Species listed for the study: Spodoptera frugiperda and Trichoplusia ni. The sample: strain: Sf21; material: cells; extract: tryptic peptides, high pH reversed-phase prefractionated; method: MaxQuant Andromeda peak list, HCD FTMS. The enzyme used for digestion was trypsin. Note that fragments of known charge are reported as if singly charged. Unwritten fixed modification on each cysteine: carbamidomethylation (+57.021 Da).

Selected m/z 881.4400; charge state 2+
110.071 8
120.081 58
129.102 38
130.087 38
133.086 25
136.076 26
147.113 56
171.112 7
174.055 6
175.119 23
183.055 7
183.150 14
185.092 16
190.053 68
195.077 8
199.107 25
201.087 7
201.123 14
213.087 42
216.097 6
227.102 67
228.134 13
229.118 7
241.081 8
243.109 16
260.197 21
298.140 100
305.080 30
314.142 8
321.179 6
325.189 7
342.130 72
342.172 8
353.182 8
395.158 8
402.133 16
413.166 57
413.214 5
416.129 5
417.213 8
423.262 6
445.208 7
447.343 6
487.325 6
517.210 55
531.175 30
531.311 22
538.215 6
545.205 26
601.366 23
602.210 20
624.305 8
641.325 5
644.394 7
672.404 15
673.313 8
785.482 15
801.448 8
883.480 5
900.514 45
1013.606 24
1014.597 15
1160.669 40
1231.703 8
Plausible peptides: {"[+42.0106]-M[+15.9949]DPEAFLDLANQVIK": "high"}
Modified residues: acetylation on the N-terminus and oxidation on M1; Elemental formula: C78H124N18O26S; Calculated mass: 1760.8655 Da; Precursor error: -0.0 ppm; Intensity explained: 59%; Neutral mass: 1760.865 Da
Marked peaks: 120.081 = imm(F), 129.102 = y1-H2O, 130.087 = y1-NH3, 147.113 = y1, 190.053 = b1, 241.081 = b2-CH4SO, 260.197 = y2, 298.140 = internal-PEA, 305.080 = b2, 342.130 = internal-DPE, 402.133 = b3, 413.166 = internal-DPEA, 413.214 = internal-ANQV, 445.208 = internal-PEAF, 487.325 = y4, 531.175 = b4, 538.215 = b5-CH4SO, 601.366 = y5, 602.210 = b5, 672.404 = y6, 785.482 = y7, 883.480 = y8-NH3, 900.514 = y8, 1013.606 = y9, 1160.669 = y10, 1231.703 = y11